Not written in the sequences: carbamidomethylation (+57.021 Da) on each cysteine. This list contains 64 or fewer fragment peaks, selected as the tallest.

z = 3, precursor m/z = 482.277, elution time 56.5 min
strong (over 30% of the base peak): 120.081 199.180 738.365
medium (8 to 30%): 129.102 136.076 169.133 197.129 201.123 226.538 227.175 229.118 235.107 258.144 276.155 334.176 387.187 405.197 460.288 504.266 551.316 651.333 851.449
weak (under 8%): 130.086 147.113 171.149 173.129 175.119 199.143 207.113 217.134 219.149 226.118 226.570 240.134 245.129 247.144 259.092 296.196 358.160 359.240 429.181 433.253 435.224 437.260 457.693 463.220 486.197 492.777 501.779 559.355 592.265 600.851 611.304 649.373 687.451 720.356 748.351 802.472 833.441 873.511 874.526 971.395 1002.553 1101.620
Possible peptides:
* FPVVEADKVTLAR: 99%
Molecular formula: C66H109N17O19; Matched intensity: 22%; Cleavages seen: 11 of 12; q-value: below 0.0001; Protein match: SMODS-associated and fused to various effectors domain-containing protein (Ferpe_1557, H9UDN1); Position in protein: 93-105; Species: Fervidobacterium pennivorans; Observed mass: 1443.809 Da
Peak annotations:
m/z 120.081: F immonium
m/z 175.119: y1
m/z 217.134: a2
m/z 245.129: b2
m/z 296.196: int PVV
m/z 359.240: y3
m/z 433.253: y12³⁺
m/z 435.224: b8-NH3²⁺
m/z 437.260: y8²⁺
m/z 460.288: y4
m/z 492.777: y9-H2O²⁺
m/z 501.779: y9²⁺
m/z 551.316: y10²⁺
m/z 559.355: y5
m/z 600.851: y11²⁺
m/z 611.304: int PVVEAD
m/z 649.373: y12²⁺
m/z 687.451: y6
m/z 802.472: y7
m/z 873.511: y8
m/z 1002.553: y9
m/z 1101.620: y10
Apparently also in the isolation window: LLSFVEEK [z=2] - y1 147.113, b2 227.175, y2 276.155, y3 405.197, y4 504.266, y5 651.333, y6 738.365, y7 851.449

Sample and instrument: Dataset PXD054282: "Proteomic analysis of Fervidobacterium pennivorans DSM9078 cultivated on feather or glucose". Species sampled: Fervidobacterium pennivorans DSM 9078. The sample: strain: DSM 9078; genome: CP003260. Protein cleavage by trypsin. The data come from Orbitrap Exploris 480.